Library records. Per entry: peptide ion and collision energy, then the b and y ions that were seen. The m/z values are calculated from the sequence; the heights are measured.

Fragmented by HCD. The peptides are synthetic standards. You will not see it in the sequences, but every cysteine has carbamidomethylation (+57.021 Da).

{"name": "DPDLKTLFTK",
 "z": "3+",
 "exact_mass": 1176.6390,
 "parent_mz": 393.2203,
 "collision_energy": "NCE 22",
 "mz": [147.113,198.118,213.087,248.160,305.184,328.114,395.229,425.773,483.287,508.313,531.813,609.361],
 "intensity": [5731,961,2636,2356,1307,2302,10000,5189,9549,3421,6154,4869],
 "ion": ["y1","y3++","b2","y2","y5++","b3","y3","y7++","y8++","y4","y9++","y5"]}

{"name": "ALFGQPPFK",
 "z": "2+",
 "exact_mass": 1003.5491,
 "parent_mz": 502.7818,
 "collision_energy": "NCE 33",
 "mz": [147.113,185.128,294.181,332.197,389.218,391.234,410.721,488.287,616.345,673.367,820.435,933.519],
 "intensity": [838,1846,237,102,74,717,249,10000,215,2454,4824,80],
 "ion": ["y1","b2","y2","b3","b4","y3","y7++","y4","y5","y6","y7","y8"]}

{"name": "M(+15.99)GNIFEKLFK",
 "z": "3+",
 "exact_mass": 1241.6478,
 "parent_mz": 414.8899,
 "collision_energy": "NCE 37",
 "mz": [147.113,205.064,294.181,319.107,406.239,407.265,535.360,664.403,811.471],
 "intensity": [8472,1835,10000,1740,1871,5562,2446,2905,2527],
 "ion": ["y1","b2","y2","b3","y6++","y3","y4","y5","y6"]}

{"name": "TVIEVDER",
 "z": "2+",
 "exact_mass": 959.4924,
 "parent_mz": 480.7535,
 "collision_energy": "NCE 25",
 "mz": [175.119,201.123,304.162,314.207,380.695,419.188,430.230,443.250,518.257,542.318,647.299,657.345,760.384,859.452],
 "intensity": [155,4487,1268,495,1980,508,88,251,1802,38,3374,20,10000,132],
 "ion": ["y1","b2","y2","b3","y6++","y3","y7++","b4","y4","b5","y5","b6","y6","y7"]}

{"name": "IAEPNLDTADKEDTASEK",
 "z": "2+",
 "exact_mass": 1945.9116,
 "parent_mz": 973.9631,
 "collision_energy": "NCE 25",
 "mz": [147.113,185.128,276.155,314.171,363.187,434.225,525.267,535.272,638.351,650.299,711.833,753.378,768.855,779.342,817.381,854.425,881.903,900.910,907.437,917.421,1022.464,1040.490,1093.501,1194.548,1297.627,1309.575,1412.654,1422.659,1536.702,1633.755,1800.813],
 "intensity": [144,608,150,267,402,195,165,663,250,255,68,311,64,242,10000,61,1736,175,555,671,321,256,249,682,58,800,359,174,87,735,51],
 "ion": ["y1","b2","y2","b3","y3","y4","b5","y5","b6","y6","y13++","b7","y14++","y7","y15++","b8","y16++","b17++","y8","y17++","y9","b10","y10","y11","b12","y12","b13","y13","y14","y15","b17"]}

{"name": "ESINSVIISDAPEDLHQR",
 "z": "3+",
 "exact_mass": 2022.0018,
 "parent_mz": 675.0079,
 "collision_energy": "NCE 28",
 "mz": [175.119,217.082,303.178,330.166,440.236,444.209,447.725,483.244,531.241,540.757,553.320,584.273,630.309,640.815,668.347,697.357,743.393,746.891,790.407,797.390,847.429,894.443,903.971,965.480,1080.507,1167.539,1280.623,1393.707],
 "intensity": [612,1722,1299,272,1395,211,5986,3467,285,768,1575,5815,254,6606,1075,8105,240,2250,2703,823,3267,10000,739,2939,1862,6162,1722,268],
 "ion": ["y1","b2","y2","b3","y3","b4","y7++","y8++","b5","y9++","y4","y10++","b6","y11++","y5","y12++","b7","y13++","y14++","y6","y15++","y7","y16++","y8","y9","y10","y11","y12"]}

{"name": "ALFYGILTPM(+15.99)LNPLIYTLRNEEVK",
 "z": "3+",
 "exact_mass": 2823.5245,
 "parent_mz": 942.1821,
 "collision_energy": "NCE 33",
 "mz": [147.113,185.128,246.181,332.197,495.260,552.282,665.366,774.410,794.938,887.495,973.524,988.542,1024.048,1080.590,1151.605,1165.643,1264.690,1474.826,1588.869],
 "intensity": [1509,3352,1250,4058,692,2542,2017,992,903,760,10000,1947,2903,2517,2913,1127,1317,6313,1827],
 "ion": ["y1","b2","y2","b3","b4","b5","b6","y6","y13++","y7","y16++","y8","y17++","y18++","y9","y20++","y10","y12","y13"]}

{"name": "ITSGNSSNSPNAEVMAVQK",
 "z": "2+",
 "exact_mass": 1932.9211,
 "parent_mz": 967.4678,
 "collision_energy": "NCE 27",
 "mz": [147.113,215.139,275.171,374.240,445.277,473.235,560.267,576.317,647.299,675.386,761.342,804.428,848.374,860.402,875.466,910.926,989.508,1086.561,1173.593,1259.550,1287.636,1358.618,1374.668,1461.700,1560.696,1632.765,1659.764,1719.797],
 "intensity": [908,966,3584,2544,3821,779,714,4031,445,1926,872,1425,1654,1407,1115,618,610,10000,4373,515,2600,810,2686,1752,426,526,529,721],
 "ion": ["y1","b2","y2","y3","y4","b5","b6","y5","b7","y6","b8","y7","b9","y17++","y8","y18++","y9","y10","y11","b13","y12","b14","y13","y14","b16","y16","b17","y17"]}